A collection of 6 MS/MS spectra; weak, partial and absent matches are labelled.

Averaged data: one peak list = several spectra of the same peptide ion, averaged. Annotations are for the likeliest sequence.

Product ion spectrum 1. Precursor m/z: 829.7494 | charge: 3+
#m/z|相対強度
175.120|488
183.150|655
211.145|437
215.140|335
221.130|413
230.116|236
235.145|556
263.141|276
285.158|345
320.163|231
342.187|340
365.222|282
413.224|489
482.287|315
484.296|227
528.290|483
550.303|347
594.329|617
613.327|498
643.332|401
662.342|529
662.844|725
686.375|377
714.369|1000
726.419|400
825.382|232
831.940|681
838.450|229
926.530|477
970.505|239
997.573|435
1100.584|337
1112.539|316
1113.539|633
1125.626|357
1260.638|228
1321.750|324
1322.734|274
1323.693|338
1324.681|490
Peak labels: 175.120 [y(1) +R], 482.287 [y(4) +GIH], 613.327 [y(5) +M], 726.419 [y(6) +I], 926.530 [y(8) +SL], 997.573 [y(9) +A], 1125.626 [y(10) +Q], 1321.750 [y(12) +PV], 831.940 [y(15)^2 +PDE], 263.141 [b(2) +VY], 320.163 [b(3) +G], 825.382 [b(7)], 235.145 [a(2)], 1322.734 [y(12) M+1]
Match: VYGYN[+0.9840]NIPDEPVQASLIMGIHR
P(correct): 0.60
Runners-up: VYGYNN[+0.9840]IPDEPVQASLIMGIHR 0.35
The site of the modification is ambiguous.

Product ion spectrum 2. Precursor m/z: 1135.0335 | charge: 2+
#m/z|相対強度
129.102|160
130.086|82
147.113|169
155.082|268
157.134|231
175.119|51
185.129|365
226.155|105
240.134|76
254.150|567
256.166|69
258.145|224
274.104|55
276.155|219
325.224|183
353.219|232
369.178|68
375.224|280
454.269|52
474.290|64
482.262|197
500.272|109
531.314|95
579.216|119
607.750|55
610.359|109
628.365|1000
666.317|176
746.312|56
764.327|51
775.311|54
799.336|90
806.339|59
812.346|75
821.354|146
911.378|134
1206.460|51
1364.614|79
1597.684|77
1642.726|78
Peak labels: 147.113 [y(1) +K], 276.155 [y(2) +E], 375.224 [y(3) +V], 474.290 [y(4) +V], 531.314 [y(5) +G], 628.365 [y(6) +P], 185.129 [b(2) +IA], 256.166 [b(3) +A], 129.102 [y(1)-H2O], 130.086 [y(1)-NH3], 258.145 [y(2)-H2O], 610.359 [y(6)-H2O], 764.327 [y(7)-NH3], 157.134 [a(2)], 155.082 [internal PG], 254.150 [internal PGV], 274.104 [internal GDT], 353.219 [internal PGVV], 482.262 [internal PGVVE]
Match: IAAGDTSNLGDTSTLADPGVVEK, carrying a potassium ion in place of a proton (+37.956 Da) at an undetermined site
P(correct): 0.90
Protein match: Acetyl-coenzyme A synthetase (acs, P27550); Location: 618-640

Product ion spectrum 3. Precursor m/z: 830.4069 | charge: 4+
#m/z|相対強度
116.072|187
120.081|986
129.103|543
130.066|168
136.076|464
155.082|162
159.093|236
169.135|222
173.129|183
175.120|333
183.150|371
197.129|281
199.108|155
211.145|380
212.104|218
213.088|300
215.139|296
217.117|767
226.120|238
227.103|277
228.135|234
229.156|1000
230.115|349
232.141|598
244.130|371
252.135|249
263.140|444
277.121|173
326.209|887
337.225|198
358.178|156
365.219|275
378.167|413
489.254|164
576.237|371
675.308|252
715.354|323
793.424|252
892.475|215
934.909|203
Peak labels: 175.120 [y(1) +R], 232.141 [y(2) +G], 576.237 [y(6)], 675.308 [y(7) +V], 120.081 [F immonium], 159.093 [W immonium]
Match: WTVN[+0.9840]LDMPSLSLRGESAPATAFGAAVVGGDN[+0.9840]GR
P(correct): 0.60

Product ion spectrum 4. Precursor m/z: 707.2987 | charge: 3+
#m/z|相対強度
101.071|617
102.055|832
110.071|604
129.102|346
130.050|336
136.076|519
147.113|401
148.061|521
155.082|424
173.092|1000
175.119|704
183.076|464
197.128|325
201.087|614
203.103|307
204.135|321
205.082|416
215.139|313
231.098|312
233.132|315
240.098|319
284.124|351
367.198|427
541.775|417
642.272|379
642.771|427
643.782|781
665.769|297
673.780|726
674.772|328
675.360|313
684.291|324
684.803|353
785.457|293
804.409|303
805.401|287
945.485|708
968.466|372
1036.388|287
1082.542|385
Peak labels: 148.061 [y(1) +E], 205.082 [y(2) +G], 1036.388 [y(10)], 201.087 [b(2) +EA], 130.050 [y(1)-H2O], 684.291 [y(7)-NH3], 183.076 [b(2)-H2O], 284.124 [b(3)-H2O], 102.055 [a(1)], 173.092 [a(2)], 101.071 [Q immonium]
Match: EATEQSQPAAAPEAPAAEQGE + a potassium ion in place of a proton (+37.956 Da) (site open)
P(correct): 0.60

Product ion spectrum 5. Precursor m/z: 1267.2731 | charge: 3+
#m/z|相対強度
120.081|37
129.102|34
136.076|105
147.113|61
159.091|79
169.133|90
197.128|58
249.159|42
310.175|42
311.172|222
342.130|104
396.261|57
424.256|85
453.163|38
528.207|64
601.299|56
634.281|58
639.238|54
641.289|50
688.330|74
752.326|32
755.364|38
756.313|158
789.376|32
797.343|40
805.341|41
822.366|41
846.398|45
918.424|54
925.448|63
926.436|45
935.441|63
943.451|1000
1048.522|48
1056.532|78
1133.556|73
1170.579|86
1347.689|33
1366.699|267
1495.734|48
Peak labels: 147.113 [y(1) +K], 310.175 [y(2) +Y], 601.299 [y(4) +YQ], 688.330 [y(5) +S], 789.376 [y(6) +T], 846.398 [y(7) +G], 943.451 [y(8) +P], 1056.532 [y(9) +I], 1170.579 [y(10) +N], 1366.699 [y(12) +PV], 1495.734 [y(13) +E], 822.366 [b(8)], 935.441 [b(9) +L], 1048.522 [b(10) +L], 1347.689 [b(13) +GLQ[+0.9840]], 129.102 [y(1)-H2O], 925.448 [y(8)-H2O], 805.341 [b(8)-NH3], 918.424 [b(9)-NH3], 249.159 [a(2)], 169.133 [internal PV-CO], 197.128 [internal PV], 311.172 [internal PVN], 342.130 [internal PED], 424.256 [internal PVNI], 528.207 [internal PEDW], 634.281 [internal PGTSYQ], 641.289 [internal PEDWL], 756.313 [internal PEDWLD], 136.076 [Y immonium], 159.091 [W immonium], 926.436 [y(8)-H2O M+1]
Match: YIADSNSALLGLQ[+0.9840]PEDWLDMAEPVNIPGTSYQYK
P(correct): 0.85
Protein match: 4-alpha-glucanotransferase (malQ, P15977); Location: 624-657

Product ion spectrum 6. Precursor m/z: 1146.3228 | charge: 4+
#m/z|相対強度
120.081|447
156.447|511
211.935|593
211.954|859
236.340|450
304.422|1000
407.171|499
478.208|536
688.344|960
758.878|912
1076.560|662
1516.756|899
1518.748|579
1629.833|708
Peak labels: 1076.560 [y(10)], 1516.756 [y(14)], 758.878 [y(14)^2], 1629.833 [y(15) +L], 407.171 [b(3) +YWG], 478.208 [b(4) +A], 688.344 [b(6) +PI]
Match: YWGAPIPMVTLEDGTVM[+15.9949]PTPDDQLPVILPEDVVM[+15.9949]DGITSPIK
P(correct): 0.30
Runners-up: YWGAPIPM[+15.9949]VTLEDGTVMPTPDDQLPVILPEDVVM[+15.9949]DGITSPIK 0.25
The site of the modification is ambiguous.

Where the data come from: Species: Escherichia coli. Ions fragmented via HCD.